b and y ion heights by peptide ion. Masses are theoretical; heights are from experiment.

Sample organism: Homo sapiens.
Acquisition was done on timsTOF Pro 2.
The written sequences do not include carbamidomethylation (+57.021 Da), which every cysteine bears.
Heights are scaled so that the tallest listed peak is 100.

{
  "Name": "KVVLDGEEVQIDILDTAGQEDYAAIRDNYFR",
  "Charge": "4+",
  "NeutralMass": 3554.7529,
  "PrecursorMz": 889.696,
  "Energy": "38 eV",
  "peakList": [[435.714, 26, "y6 2+"], [435.732, 24, "b8 2+"], [440.323, 9, "b4"], [485.266, 16, "b9 2+"], [527.775, 40, "y8 2+"], [549.295, 52, "b10 2+"], [555.350, 23, "b5"], [599.294, 18, "y4"], [605.838, 25, "b11 2+"], [644.825, 19, "y10 2+"], [663.351, 18, "b12 2+"], [702.339, 12, "y11 2+"], [719.893, 38, "b13 2+"], [741.414, 9, "b7"], [766.860, 39, "y12 2+"], [776.435, 4, "b14 2+"], [830.889, 10, "y13 2+"], [859.400, 100, "y14 2+"], [870.422, 4, "y6"], [870.457, 17, "b8"], [894.919, 22, "y15 2+"], [945.442, 25, "y16 2+"], [969.525, 8, "b9"], [983.506, 4, "y7"], [1002.956, 42, "y17 2+"], [1054.543, 11, "y8"], [1059.498, 24, "y18 2+"], [1097.584, 22, "b10"], [1116.040, 23, "y19 2+"], [1134.566, 4, "b21 2+"], [1173.553, 9, "y20 2+"], [1210.668, 8, "b11"], [1230.095, 9, "y21 2+"], [1294.125, 4, "y22 2+"], [1325.695, 22, "b12"], [1438.779, 10, "b13"]]
}

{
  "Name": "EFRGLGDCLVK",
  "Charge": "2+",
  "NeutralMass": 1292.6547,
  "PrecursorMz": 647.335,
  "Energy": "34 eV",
  "peakList": [[246.181, 10, "y2"], [433.219, 57, "b3"], [519.296, 33, "y4"], [603.325, 36, "b5"], [660.346, 46, "b6"], [691.344, 40, "y6"], [775.373, 100, "b7"], [804.428, 10, "y7"], [861.450, 54, "y8"], [935.404, 60, "b8"], [1048.488, 71, "b9"], [1147.556, 25, "b10"]]
}

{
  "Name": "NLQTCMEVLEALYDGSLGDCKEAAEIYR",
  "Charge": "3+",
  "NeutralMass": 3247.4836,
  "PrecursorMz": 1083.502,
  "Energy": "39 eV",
  "peakList": [[338.182, 48, "y2"], [356.193, 65, "b3"], [457.241, 48, "b4"], [570.279, 12, "y9 2+"], [617.271, 93, "b5"], [851.426, 14, "y7"], [877.354, 14, "b7"], [923.917, 53, "y16 2+"], [976.423, 15, "b8"], [980.459, 16, "y17 2+"], [1015.978, 54, "y18 2+"], [1080.499, 15, "y19 2+"], [1089.507, 14, "b9"], [1137.041, 35, "y20 2+"], [1139.551, 28, "y9"], [1218.549, 43, "b10"], [1251.097, 47, "y22 2+"], [1316.617, 31, "y23 2+"], [1396.632, 65, "y24 2+"], [1447.156, 100, "y25 2+"], [1511.186, 47, "y26 2+"], [1511.716, 64, "y13"]]
}

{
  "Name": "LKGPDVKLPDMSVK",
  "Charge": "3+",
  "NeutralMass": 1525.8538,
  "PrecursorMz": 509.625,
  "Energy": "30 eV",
  "peakList": [[333.213, 11, "y3"], [338.670, 20, "y6 2+"], [426.271, 20, "b8 2+"], [459.260, 43, "y8 2+"], [464.254, 20, "y4"], [511.287, 24, "b5"], [579.281, 39, "y5"], [610.356, 54, "b6"], [614.834, 100, "y11 2+"], [643.345, 30, "y12 2+"], [676.333, 84, "y6"], [707.392, 60, "y13 2+"], [738.451, 16, "b7"], [789.417, 36, "y7"], [917.512, 37, "y8"], [1016.581, 16, "y9"]]
}

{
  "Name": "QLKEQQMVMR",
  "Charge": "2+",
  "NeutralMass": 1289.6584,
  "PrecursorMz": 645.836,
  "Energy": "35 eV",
  "peakList": [[306.159, 57, "y2"], [405.228, 16, "y3"], [499.287, 22, "b4"], [536.268, 81, "y4"], [627.346, 18, "b5"], [664.327, 50, "y5"], [792.385, 100, "y6"], [921.428, 94, "y7"], [1049.523, 38, "y8"], [1162.607, 40, "y9"]]
}

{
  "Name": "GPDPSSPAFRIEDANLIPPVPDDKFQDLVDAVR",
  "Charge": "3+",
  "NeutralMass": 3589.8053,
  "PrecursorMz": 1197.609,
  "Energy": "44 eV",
  "peakList": [[345.224, 13, "y3"], [685.323, 56, "b13 2+"], [890.947, 52, "b17 2+"], [905.970, 56, "y16 2+"], [1111.594, 81, "y20 2+"], [1201.087, 100, "b23 2+"], [1305.680, 54, "y11"], [1369.638, 14, "b13"], [1516.754, 58, "b28 2+"]]
}

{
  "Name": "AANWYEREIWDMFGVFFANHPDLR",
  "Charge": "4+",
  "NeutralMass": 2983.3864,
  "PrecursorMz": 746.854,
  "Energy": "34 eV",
  "peakList": [[257.124, 10, "b3"], [288.203, 32, "y2"], [376.196, 31, "y6 2+"], [411.714, 48, "y7 2+"], [443.204, 39, "b4"], [485.249, 28, "y8 2+"], [500.283, 53, "y4"], [510.730, 37, "b8 2+"], [558.783, 58, "y9 2+"], [567.272, 21, "b9 2+"], [606.267, 20, "b5"], [608.317, 59, "y10 2+"], [636.828, 73, "y11 2+"], [637.342, 100, "y5"], [660.312, 48, "b10 2+"], [710.362, 61, "y12 2+"], [717.826, 56, "b11 2+"], [751.385, 38, "y6"], [822.422, 39, "y7"], [833.396, 28, "y14 2+"], [926.435, 9, "y15 2+"], [969.490, 19, "y8"], [982.977, 11, "y16 2+"], [1020.453, 30, "b8"], [1116.558, 31, "y9"], [1133.537, 20, "b9"], [1215.627, 44, "y10"], [1272.648, 33, "y11"], [1434.644, 10, "b11"], [1565.684, 43, "b12"]]
}

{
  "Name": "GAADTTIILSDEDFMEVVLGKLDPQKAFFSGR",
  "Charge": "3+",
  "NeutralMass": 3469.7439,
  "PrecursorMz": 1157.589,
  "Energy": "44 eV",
  "peakList": [[315.130, 59, "b4"], [517.225, 22, "b6"], [613.309, 79, "y5"], [630.309, 43, "b7"], [743.393, 60, "b8"], [856.477, 23, "b9"], [943.509, 22, "b10"], [1152.580, 100, "y10"], [1207.115, 29, "y21 2+"], [1264.628, 27, "y22 2+"], [1265.664, 29, "y11"], [1308.144, 14, "y23 2+"], [1364.686, 25, "y24 2+"], [1421.228, 36, "y25 2+"], [1477.770, 56, "y26 2+"], [1528.294, 11, "y27 2+"]]
}

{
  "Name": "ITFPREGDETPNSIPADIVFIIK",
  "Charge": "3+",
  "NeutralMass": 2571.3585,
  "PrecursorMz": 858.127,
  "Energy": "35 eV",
  "peakList": [[362.207, 19, "b3"], [508.313, 100, "y9 2+"], [520.349, 43, "y4"], [564.855, 29, "y10 2+"], [573.775, 29, "b10 2+"], [619.418, 11, "y5"], [622.301, 38, "b11 2+"], [679.323, 10, "b12 2+"], [713.919, 46, "y13 2+"], [722.839, 48, "b13 2+"], [779.381, 37, "b14 2+"], [801.425, 9, "b7"], [847.529, 12, "y7"], [918.566, 9, "y8"], [1015.619, 73, "y9"], [1045.495, 24, "b9"], [1106.086, 9, "y20 2+"], [1128.703, 21, "y10"], [1146.543, 52, "b10"], [1215.735, 18, "y11"], [1426.830, 20, "y13"], [1557.754, 10, "b14"]]
}